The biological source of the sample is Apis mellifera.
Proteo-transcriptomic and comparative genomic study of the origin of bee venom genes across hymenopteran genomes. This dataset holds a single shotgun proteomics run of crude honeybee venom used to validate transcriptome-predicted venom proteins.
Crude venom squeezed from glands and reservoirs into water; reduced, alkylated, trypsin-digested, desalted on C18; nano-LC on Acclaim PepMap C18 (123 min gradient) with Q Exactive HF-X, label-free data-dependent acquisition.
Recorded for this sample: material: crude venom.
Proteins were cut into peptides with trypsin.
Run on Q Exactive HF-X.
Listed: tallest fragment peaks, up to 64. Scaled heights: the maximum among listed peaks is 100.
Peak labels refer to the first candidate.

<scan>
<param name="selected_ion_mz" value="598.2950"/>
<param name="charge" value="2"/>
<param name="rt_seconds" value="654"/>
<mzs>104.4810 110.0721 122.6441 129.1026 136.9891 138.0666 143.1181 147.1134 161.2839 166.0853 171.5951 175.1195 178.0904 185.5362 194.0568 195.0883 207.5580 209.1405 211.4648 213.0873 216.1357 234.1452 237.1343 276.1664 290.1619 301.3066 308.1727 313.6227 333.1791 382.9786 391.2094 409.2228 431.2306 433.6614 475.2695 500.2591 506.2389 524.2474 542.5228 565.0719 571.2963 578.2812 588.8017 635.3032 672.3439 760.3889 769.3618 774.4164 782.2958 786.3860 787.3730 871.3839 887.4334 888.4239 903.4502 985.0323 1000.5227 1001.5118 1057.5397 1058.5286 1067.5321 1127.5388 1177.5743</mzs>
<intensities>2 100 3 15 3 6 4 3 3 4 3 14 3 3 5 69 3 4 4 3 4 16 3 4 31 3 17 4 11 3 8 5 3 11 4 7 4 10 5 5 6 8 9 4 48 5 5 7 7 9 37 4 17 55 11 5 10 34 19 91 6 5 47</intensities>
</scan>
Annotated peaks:
  110.0721 immonium H
  175.1195 y1
  195.0883 b2
  276.1664 y2
  290.1619 b3-18
  308.1727 b3
  391.2094 b4-18
  409.2228 b4
  500.2591 y4
  506.2389 b5-18
  524.2474 b5
  571.2963 y5
  672.3439 y6
  769.3618 y7-18
  787.3730 y7
  888.4239 y8
  1001.5118 y9
  1058.5286 y10
Peptide: HGLTN[+0.9840]TASHTR
How sure: 0.99
Mods: deamidation on N5
Molecular formula: C48H78N18O18
Monoisotopic mass: 1194.5741 Da
Error: +1.1 ppm
Backbone bonds with an ion: 9 of 10
Observed mass: 1194.575 Da